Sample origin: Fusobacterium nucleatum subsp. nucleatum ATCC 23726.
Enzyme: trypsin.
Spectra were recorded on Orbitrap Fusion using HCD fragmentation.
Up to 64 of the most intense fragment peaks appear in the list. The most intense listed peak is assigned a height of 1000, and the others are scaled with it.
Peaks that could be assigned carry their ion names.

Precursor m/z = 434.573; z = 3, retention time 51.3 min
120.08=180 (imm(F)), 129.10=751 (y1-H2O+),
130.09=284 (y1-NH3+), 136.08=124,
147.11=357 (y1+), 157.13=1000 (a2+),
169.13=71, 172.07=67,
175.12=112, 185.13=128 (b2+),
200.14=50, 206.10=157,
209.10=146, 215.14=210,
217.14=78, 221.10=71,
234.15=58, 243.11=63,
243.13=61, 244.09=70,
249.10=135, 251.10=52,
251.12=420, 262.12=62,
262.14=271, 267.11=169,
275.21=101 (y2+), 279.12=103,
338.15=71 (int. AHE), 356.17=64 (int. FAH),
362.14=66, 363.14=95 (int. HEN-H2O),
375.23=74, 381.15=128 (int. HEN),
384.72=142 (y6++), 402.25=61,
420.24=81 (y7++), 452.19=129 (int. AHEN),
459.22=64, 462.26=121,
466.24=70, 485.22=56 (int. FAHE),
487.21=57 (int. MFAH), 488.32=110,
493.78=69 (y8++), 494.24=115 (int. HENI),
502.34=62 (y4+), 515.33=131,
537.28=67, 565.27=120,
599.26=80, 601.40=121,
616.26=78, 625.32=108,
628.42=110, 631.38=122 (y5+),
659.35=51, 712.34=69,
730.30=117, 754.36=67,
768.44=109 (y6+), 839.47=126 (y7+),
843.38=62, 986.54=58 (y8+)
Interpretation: AIMFAHENIKK [99%]
Calculated monoisotopic mass: 1300.6962 Da
Intensity explained: 50%
Bonds covered: 8 of 10
Protein: Polyribonucleotide nucleotidyltransferase (pnp, Q8RIA1)
Position in protein: 208-218
Protein's organism: Fusobacterium nucleatum
Neutral mass: 1300.697 Da
Probably mixed in: IEYSIDK (2+, m/z 434.23): b2+ 243.13, y2+ 262.14, y3+ 375.23, y4+ 462.26, y5+ 625.32, y6+ 754.36